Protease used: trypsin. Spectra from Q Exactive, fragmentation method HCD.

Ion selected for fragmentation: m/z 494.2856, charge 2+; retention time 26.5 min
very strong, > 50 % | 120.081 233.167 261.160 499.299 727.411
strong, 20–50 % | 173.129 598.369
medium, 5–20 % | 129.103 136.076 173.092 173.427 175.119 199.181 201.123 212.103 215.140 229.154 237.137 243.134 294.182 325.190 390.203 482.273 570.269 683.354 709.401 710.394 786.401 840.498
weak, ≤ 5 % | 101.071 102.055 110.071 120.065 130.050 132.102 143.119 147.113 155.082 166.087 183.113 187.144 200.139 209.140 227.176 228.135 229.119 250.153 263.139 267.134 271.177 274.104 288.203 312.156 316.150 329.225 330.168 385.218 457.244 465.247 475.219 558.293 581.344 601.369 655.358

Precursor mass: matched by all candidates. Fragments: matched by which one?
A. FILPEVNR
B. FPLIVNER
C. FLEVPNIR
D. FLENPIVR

Result: C, FLEVPNIR. Matched b and y ion counts: 4 for A, 2 for B, 9 for C and 6 for D.

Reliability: 99%
Assignments: a2 233.167; imm(F) 120.081; y6 727.411; y4 499.299; b2 261.160; y5 598.369; y4-NH3 482.273; internal-LE-CO 215.140; y7 840.498; y1 175.119; b3 390.203; y6-H2O 709.401; internal-EV-CO 201.123; internal-PN 212.103; internal-LE 243.134; internal-PNI 325.190; y4++ 250.153; internal-EV 229.119; imm(E) 102.055; y2-NH3 271.177; y3-NH3 385.218; y2 288.203; internal-NI 228.135; y5-NH3 581.344; internal-NI-CO 200.139